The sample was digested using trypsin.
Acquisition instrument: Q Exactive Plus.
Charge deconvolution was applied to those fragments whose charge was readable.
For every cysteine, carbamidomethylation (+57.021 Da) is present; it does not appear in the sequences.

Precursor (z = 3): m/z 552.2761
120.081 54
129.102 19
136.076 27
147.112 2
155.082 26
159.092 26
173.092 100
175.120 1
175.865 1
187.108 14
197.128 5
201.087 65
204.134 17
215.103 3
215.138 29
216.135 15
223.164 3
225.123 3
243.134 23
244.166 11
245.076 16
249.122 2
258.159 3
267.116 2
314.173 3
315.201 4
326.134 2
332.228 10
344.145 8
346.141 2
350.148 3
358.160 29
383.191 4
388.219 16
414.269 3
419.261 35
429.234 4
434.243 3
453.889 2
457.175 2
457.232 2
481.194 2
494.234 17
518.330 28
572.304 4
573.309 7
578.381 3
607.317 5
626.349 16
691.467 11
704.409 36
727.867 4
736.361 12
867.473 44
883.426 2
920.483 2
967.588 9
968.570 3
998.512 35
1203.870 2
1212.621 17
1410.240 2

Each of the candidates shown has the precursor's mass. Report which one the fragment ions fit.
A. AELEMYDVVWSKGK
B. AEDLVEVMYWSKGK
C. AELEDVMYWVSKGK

(C)

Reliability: near certain
Explained peaks: 129.10 y1-H2O | 136.08 imm. Y | 147.11 y1 | 159.09 imm. W | 173.09 a2 | 187.11 y2-NH3 | 201.09 b2 | 204.13 y2 | 215.10 internal DV | 215.14 internal EL-CO | 216.14 internal SK | 225.12 internal EL-H2O | 243.13 internal EL | 245.08 internal ED | 314.17 b3 | 315.20 y3-NH3 | 326.13 internal EDV-H2O | 332.23 y3 | 344.15 internal EDV | 346.14 internal DVM | 350.15 internal YW | 358.16 internal LED | 419.26 y4 | 434.24 y7++ | 457.23 internal LEDV | 481.19 internal MYW | 518.33 y5 | 704.41 y6 | 727.87 y12++ | 867.47 y7 | 998.51 y8